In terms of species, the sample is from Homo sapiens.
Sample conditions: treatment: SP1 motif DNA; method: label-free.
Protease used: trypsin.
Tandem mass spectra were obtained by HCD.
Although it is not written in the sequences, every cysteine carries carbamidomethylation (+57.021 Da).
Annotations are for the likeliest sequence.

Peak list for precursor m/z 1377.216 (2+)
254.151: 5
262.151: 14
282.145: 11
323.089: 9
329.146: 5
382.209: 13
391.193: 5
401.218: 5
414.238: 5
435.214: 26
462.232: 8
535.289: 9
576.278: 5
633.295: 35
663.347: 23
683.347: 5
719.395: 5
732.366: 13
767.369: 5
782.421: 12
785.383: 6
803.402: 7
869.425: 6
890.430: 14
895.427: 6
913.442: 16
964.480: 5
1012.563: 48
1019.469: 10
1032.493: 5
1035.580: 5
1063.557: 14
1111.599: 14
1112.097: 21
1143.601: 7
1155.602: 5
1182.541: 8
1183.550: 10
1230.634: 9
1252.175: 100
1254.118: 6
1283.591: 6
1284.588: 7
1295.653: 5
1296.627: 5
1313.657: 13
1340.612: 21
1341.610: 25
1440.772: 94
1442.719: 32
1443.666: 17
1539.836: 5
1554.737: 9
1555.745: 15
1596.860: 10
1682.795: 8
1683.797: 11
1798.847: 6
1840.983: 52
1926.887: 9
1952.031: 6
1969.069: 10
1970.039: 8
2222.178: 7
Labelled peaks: 1252.175: y25++, 1440.772: y14, 1840.983: y18, 1012.563: y10, 1112.097: y22++ isotope, 913.442: b9, 262.151: y2, 1111.599: y22++, 1313.657: b13, 382.209: PGVQ internal, 282.145: SPP internal, 1596.860: y16, 1230.634: y12, 535.289: PPSPGV internal, 1143.601: y11, 2222.178: y22, 785.383: b8, 895.427: b9-H2O, 1952.031: y19-NH3, 1295.653: b13-H2O, 1296.627: b13-NH3, 1539.836: y15, 767.369: b8-H2O, 254.151: PGV internal, 401.218: PFGV internal
ID: YSPPSPGVQPFGVPLSMPPVMAAALSR (high)
Theoretical neutral mass: 2752.4081 Da
Matched intensity: 53%
Cleavages seen: 11 of 26
Protein match: Krueppel-like factor 3 (KLF3, P57682)
Position in protein: 107-133
Neutral mass: 2752.417 Da